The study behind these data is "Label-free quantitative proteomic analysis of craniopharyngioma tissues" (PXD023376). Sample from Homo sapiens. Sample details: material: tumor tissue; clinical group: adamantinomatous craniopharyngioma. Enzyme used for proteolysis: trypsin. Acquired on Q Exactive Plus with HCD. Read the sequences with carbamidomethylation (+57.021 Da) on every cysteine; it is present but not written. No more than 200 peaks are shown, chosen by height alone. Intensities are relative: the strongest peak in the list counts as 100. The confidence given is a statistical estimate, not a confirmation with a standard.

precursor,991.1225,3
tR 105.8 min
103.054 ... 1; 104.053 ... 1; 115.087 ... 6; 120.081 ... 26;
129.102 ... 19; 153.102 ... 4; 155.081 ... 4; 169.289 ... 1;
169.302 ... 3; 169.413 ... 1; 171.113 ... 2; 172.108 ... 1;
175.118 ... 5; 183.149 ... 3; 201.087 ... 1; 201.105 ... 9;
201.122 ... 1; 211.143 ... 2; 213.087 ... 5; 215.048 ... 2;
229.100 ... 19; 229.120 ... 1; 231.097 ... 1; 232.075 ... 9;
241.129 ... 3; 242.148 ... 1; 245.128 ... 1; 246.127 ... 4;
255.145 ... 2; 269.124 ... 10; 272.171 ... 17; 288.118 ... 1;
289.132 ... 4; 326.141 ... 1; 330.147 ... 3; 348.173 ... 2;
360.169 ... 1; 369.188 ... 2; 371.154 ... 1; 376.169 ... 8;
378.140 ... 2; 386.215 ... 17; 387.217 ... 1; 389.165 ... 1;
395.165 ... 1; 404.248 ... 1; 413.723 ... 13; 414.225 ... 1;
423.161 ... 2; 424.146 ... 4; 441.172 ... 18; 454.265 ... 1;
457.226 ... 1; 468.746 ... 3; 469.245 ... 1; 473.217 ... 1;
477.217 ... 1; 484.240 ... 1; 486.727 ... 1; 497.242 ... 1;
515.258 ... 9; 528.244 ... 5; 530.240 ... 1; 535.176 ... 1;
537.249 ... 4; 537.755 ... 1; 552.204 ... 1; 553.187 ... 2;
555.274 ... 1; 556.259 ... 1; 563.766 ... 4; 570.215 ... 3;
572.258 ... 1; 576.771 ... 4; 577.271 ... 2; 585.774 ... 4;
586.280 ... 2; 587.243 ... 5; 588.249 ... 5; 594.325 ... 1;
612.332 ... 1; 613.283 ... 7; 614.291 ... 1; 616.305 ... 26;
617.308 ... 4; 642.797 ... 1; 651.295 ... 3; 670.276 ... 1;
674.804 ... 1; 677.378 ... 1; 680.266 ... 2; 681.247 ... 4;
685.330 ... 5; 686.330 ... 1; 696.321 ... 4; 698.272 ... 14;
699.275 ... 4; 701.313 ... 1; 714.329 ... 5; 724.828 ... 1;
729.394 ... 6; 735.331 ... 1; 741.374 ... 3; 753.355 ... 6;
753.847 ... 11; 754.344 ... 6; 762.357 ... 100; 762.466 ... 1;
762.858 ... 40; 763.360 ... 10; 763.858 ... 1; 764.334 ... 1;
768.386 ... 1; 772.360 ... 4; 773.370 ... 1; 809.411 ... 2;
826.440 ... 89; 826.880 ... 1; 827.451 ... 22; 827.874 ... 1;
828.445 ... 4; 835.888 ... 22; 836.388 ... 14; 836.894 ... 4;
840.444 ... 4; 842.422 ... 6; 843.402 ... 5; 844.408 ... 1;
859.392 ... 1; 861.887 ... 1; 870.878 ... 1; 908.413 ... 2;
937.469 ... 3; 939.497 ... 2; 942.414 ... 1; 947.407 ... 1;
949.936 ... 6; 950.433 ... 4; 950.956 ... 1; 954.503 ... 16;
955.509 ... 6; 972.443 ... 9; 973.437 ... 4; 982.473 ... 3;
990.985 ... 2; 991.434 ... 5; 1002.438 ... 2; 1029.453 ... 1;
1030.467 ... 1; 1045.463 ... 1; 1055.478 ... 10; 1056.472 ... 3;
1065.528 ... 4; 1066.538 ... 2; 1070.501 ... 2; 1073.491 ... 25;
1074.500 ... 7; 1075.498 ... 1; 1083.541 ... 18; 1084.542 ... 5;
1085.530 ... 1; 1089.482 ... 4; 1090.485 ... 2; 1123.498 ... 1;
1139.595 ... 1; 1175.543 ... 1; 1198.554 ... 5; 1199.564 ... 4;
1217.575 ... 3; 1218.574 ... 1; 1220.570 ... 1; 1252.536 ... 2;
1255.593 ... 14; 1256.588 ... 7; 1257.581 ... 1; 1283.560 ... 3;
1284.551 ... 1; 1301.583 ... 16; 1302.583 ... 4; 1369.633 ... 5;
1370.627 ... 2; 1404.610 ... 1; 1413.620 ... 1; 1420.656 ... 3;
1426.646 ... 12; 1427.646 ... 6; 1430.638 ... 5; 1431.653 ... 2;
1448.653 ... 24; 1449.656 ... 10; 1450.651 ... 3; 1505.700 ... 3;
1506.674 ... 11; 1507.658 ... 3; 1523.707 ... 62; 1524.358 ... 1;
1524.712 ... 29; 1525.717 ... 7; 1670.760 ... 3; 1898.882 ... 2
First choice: ACKPDLSAETPMFPGNGDEQPLTENPR
Est. probability: 0.99
Modified residues: only the fixed ones | Calculated mass: 2970.3488 Da | Precursor error: -1.0 ppm | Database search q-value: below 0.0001 | From protein: Pro-opiomelanocortin (POMC, P01189) | Residues: 49-75 | Species: Homo sapiens
Annotated peaks: 104.05 -> Imm-M, 120.08 -> Imm-F, 155.08 -> int(PG), 175.12 -> y1+, 183.15 -> int(PL-CO), 201.09 -> int(AE), 201.11 -> int(PM-CO), 201.12 -> int(LS), 211.14 -> int(PL), 213.09 -> int(PD), 229.10 -> int(PM), 231.10 -> int(ET), 232.08 -> b2+, 245.13 -> int(FP), 255.15 -> y2-NH3+, 269.12 -> int(PGN), 272.17 -> y2+, 288.12 -> int(SAE), 289.13 -> int(CK), 330.15 -> int(TPM), 360.17 -> b3+, 369.19 -> y3-NH3+, 376.17 -> int(PMF), 386.22 -> y3+, 387.22 -> y3+ isotope, 389.17 -> int(SAET), 413.72 -> y7++, 414.23 -> y7++ isotope, 441.17 -> int(PGNGD), 454.27 -> int(KPDL), 457.23 -> b4+, 468.75 -> y8-H2O++, 469.25 -> y8-H2O++ isotope, 477.22 -> int(TPMF), 484.24 -> int(PDLSA), 486.73 -> b9++, 497.24 -> y4-H2O+, 515.26 -> y4+, 528.24 -> b10-H2O++, 530.24 -> int(PMFPG), 537.25 -> b10++, 537.76 -> b10++ isotope, 555.27 -> int(PLTEN), 570.22 -> int(PGNGDE), 576.77 -> b11-H2O++, 577.27 -> b11-H2O++ isotope, 585.77 -> b11++, 586.28 -> b11++ isotope, 613.28 -> int(PDLSAE), 614.29 -> int(PDLSAE) isotope, 616.31 -> y5+, 617.31 -> y5+ isotope, 651.30 -> b12++, 685.33 -> b6+, 686.33 -> b6+ isotope, 724.83 -> b13++, 729.39 -> y6+, 753.36 -> y14-H2O++, 753.85 -> y14-NH3++, 754.34 -> y14-NH3++ isotope, 762.36 -> y14++, 762.86 -> y14++ isotope, 763.36 -> y14++ 2nd isotope, 763.86 -> y14++ 3rd isotope, 772.36 -> b7+, 773.37 -> b7+ isotope, 809.41 -> y7-NH3+, 826.44 -> y7+, 826.88 -> y15-H2O++, 827.45 -> y7+ isotope, 835.89 -> y15++, 836.39 -> y15++ isotope, 836.89 -> y15++ 2nd isotope, 843.40 -> b8+, 844.41 -> b8+ isotope, 937.47 -> y8-NH3+, 949.94 -> y17++, 950.43 -> y17++ isotope, 954.50 -> y8+, 955.51 -> y8+ isotope, 972.44 -> b9+, 1055.48 -> b10-H2O+, 1065.53 -> y9-H2O+, 1066.54 -> y9-H2O+ isotope, 1073.49 -> b10+, 1074.50 -> b10+ isotope, 1075.50 -> b10+ 2nd isotope, 1083.54 -> y9+, 1084.54 -> y9+ isotope, 1255.59 -> y11+, 1256.59 -> y11+ isotope, 1257.58 -> y11+ 2nd isotope, 1301.58 -> b12+, 1302.58 -> b12+ isotope, 1369.63 -> y12+, 1370.63 -> y12+ isotope, 1420.66 -> a13+, 1426.65 -> y13+, 1427.65 -> y13+ isotope, 1430.64 -> b13-H2O+, 1431.65 -> b13-H2O+ isotope, 1448.65 -> b13+, 1449.66 -> b13+ isotope, 1450.65 -> b13+ 2nd isotope, 1505.70 -> y14-H2O+, 1506.67 -> y14-NH3+, 1523.71 -> y14+, 1524.71 -> y14+ isotope, 1525.72 -> y14+ 2nd isotope, 1670.76 -> y15+, 1898.88 -> y17+